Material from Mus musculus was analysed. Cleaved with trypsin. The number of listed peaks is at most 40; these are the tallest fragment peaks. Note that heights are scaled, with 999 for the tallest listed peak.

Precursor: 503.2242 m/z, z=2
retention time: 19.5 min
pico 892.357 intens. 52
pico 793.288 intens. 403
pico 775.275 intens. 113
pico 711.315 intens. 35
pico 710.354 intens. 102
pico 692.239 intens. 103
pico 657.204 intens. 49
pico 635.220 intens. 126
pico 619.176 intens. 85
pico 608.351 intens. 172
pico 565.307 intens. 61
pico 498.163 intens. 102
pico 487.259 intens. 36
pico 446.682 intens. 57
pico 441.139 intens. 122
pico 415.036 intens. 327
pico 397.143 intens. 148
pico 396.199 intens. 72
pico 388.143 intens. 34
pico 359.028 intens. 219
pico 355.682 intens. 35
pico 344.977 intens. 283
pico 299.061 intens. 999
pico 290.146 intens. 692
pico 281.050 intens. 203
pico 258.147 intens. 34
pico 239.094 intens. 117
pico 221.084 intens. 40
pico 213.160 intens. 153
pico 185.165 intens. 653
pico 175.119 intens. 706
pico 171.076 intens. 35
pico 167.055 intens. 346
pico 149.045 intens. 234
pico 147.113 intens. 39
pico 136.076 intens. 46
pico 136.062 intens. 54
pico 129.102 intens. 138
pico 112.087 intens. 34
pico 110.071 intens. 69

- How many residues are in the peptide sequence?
  A total of 9 residues.

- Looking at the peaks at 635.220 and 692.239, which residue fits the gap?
  That is a gap of 57.019, so it matches glycine (G) (residue mass 57.021).

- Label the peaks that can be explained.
  110.071 → Imm-H
112.087 → Imm-R-NH3
175.119 → y1
185.165 → a2
213.160 → b2
258.147 → int VTG
290.146 → y2
388.143 → y7-H2O(2+)
441.139 → y3
446.682 → y8(2+)
498.163 → y4
565.307 → b6
635.220 → y5
692.239 → y6
775.275 → y7-H2O
793.288 → y7
892.357 → y8

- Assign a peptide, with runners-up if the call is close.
  LVTGHGC[Trioxidation]DR (highly likely)